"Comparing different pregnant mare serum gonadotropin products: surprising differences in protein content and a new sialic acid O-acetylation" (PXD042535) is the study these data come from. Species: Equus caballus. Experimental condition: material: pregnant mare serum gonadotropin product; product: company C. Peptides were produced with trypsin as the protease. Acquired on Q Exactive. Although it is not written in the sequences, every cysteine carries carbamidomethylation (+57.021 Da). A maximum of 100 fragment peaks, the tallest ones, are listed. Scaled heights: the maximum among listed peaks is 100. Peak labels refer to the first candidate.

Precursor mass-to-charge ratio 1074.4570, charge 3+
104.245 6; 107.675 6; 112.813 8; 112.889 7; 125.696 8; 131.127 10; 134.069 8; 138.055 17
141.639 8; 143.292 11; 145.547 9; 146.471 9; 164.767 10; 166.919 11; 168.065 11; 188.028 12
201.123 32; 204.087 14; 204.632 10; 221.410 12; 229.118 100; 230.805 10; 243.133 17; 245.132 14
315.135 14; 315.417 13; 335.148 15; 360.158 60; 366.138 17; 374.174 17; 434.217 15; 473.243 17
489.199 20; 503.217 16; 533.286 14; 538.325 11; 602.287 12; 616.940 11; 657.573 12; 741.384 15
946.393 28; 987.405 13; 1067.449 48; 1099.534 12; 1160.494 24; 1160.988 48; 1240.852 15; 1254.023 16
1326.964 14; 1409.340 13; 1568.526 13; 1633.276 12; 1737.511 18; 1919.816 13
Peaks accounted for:
y2: 335.148
y3: 434.217
y4: 533.286
y6: 741.384
y18 2+: 1067.449
y19 2+: 1160.494
b2: 229.118
b3: 360.158
b4: 473.243
b5: 602.287
a2: 201.123
internal EML: 374.174
internal MLED: 489.199
internal EMLE: 503.217
y19 2+ isotope: 1160.988
Best hit: VEMLEDGQWGSVCDDTWDLEDAHVVCR
How sure: 0.90
Error: -1.4 ppm | Intensity explained: 49% | Backbone bonds with an ion: 10 of 26 | From protein: T-cell differentiation antigen CD6 (CD6, A0A9L0RGZ9) | Taxon: Equus caballus | Order not shown by the fragments: V1-E2, D6-Q8, G10-D21, A22-H23, C26-R27